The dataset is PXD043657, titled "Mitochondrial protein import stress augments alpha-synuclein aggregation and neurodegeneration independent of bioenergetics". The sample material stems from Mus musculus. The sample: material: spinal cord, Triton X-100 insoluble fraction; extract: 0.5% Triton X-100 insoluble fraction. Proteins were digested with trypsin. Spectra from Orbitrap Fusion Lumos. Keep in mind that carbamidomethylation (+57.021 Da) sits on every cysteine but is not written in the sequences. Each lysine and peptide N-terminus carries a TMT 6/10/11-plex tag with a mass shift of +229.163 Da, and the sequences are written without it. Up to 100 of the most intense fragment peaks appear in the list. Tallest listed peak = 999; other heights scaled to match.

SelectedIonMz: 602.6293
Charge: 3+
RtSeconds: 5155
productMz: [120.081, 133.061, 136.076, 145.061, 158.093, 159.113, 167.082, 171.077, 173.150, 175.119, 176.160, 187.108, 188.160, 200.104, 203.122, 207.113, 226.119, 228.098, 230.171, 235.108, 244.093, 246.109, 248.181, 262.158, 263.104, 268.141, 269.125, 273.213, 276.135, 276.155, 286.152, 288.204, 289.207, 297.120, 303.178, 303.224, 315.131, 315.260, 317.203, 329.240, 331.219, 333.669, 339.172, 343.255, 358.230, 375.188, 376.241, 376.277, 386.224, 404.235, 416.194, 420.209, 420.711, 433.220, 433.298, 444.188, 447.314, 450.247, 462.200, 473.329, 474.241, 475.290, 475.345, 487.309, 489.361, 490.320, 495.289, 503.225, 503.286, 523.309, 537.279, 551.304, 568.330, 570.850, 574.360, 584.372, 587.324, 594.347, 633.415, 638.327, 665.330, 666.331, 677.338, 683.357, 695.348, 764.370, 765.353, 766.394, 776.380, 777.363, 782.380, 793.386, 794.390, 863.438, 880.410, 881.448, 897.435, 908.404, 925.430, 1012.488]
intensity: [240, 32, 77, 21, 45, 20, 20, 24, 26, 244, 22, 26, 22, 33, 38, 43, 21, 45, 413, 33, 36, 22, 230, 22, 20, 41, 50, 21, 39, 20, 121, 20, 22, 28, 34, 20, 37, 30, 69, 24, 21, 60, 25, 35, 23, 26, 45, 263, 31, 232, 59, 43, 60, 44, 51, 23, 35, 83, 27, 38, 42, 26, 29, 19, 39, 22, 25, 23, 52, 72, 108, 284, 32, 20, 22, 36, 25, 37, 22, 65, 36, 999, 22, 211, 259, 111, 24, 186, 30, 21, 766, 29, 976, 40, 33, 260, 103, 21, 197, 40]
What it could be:
#1 SSFDQMVSGTSFQR: 99%
Modifications: only the fixed ones
Molecular formula: C74[13C]4H121N20[15N]O26S
Mass error: +2.4 ppm
Matched intensity: 73%
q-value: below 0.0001
Protein match: 2-oxoglutarate dehydrogenase-like, mitochondrial (Ogdhl, E9Q7L0)
Residues: 875-888
Protein's organism: Mus musculus
Observed mass: 1804.866 Da
Stretches of unproven order: none
Marked peaks:
- y1, 175.12
- y2, 303.18
- y3, 450.25
- y4, 537.28
- y5, 638.33
- y6, 695.35
- y7, 782.38
- y8, 881.45
- y9, 1012.49
- b1, 317.20
- b2, 404.24
- b3, 551.30
- b4, 666.33
- b5, 794.39
- b6, 925.43
- y1-NH3, 158.09
- y2-NH3, 286.15
- y3-NH3, 433.22
- y6-H2O, 677.34
- y6-H2O^2, 339.17
- y7-H2O, 764.37
- y7-NH3, 765.35
- y8-H2O, 863.44
- b2-H2O, 386.22
- b5-H2O, 776.38
- b5-NH3, 777.36
- b6-NH3, 908.40
- a1, 289.21
- a2, 376.24
- a3, 523.31
- a5, 766.39
- a6, 897.44
- int. SG, 145.06
- int. VS-CO, 159.11
- int. VS, 187.11
- int. SF-CO, 207.11
- int. SGT-H2O, 228.10
- int. SF, 235.11
- int. DQ, 244.09
- int. SGT, 246.11
- int. FD, 263.10
- int. FQ, 276.14
- imm. F, 120.08
- intact tag, 230.17